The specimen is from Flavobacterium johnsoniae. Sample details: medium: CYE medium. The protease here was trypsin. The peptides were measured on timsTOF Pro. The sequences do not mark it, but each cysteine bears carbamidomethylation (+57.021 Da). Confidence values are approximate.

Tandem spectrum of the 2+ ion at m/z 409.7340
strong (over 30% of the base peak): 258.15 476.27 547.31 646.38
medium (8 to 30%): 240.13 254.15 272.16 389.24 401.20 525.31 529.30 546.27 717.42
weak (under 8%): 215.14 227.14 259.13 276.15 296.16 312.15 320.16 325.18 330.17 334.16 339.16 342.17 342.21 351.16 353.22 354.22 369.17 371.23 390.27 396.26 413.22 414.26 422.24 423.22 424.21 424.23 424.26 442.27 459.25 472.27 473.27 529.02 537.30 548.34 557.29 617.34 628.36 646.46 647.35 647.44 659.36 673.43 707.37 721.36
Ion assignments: 389.24: y3; 476.27: y4; 547.31: y5; 646.38: y6; 717.42: y7; 272.16: b3; 258.15: y2-H2O; 371.23: y3-H2O; 459.25: y4-NH3; 529.30: y5-H2O; 628.36: y6-H2O; 254.15: b3-H2O; 325.18: b4-H2O; 525.31: b6-H2O; 312.15: internal SIE-H2O; 330.17: internal SIE; 401.20: internal ASIE
Interpretation: TAVASIEK
ID confidence: 0.99
Mods: none | Share of listed intensity explained: 67% | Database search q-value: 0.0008 | Protein match: DUF2911 domain-containing protein (SAMN05444388_11577, A0A1M5V0K1) | Residues: 179-186 | Species: Flavobacterium johnsoniae | Neutral mass: 817.453 Da